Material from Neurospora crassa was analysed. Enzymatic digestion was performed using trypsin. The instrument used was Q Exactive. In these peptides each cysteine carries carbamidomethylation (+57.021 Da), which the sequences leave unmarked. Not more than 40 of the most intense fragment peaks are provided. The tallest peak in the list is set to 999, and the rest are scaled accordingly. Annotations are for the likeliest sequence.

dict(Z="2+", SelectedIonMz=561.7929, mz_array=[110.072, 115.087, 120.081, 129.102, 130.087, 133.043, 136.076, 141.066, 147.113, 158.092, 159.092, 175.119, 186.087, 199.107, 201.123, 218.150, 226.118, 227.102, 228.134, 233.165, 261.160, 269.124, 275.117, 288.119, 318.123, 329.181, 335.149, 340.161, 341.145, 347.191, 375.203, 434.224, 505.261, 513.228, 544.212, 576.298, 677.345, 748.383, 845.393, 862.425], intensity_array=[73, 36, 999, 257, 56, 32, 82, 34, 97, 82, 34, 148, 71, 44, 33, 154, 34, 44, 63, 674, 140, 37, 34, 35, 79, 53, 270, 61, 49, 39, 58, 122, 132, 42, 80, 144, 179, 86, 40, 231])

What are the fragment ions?
ion	m/z
y1	147.113
y2	218.150
y3	347.191
y4	434.224
y5	505.261
y6	576.298
y7	677.345
y8	748.383
y9	862.425
b2	261.160
b3	375.203
y1-H2O	129.102
y1-NH3	130.087
y2-NH3	201.123
y3-H2O	329.181
y9-NH3	845.393
a2	233.165
int NA-CO	158.092
int NA	186.087
int LN	228.134
int ASE	288.119
imm F	120.081

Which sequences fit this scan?
1) FLNATAASEAK 0.99

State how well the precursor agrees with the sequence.
By calculation the m/z is 561.7931, which means an error of -0.4 ppm.